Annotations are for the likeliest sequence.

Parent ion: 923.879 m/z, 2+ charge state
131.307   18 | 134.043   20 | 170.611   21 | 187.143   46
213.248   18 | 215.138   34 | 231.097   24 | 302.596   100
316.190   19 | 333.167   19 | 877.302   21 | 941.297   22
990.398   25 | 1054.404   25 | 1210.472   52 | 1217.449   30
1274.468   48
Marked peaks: y7 (941.297); y8 +I (1054.404); y9 +Y (1217.449); y10 +G (1274.468); b2 +TL (215.138); b3 +T (316.190); y7-CH4SO (877.302); y10-CH4SO (1210.472); a2 (187.143); TE internal (231.097)
Match: TLTEQGYIM[+15.9949]DDDC[+57.0215]NR
Match probability: 90%
Other contenders: none
Modified residues: oxidation on M9 and carbamidomethylation on C13 | Share of listed intensity explained: 59% | Cleavages seen: 6 of 14 | Taxon: Aspergillus brasiliensis | Observed mass: 1845.743 Da

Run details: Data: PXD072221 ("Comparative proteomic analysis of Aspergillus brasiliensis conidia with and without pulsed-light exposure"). The specimen is from Aspergillus brasiliensis CBS 101740. Conditions of this sample: strain: CBS 101740; material: conidia; treatment: untreated control; dose: 0 J/cm2. Protease for the digest: trypsin. These spectra were measured on Q Exactive HF.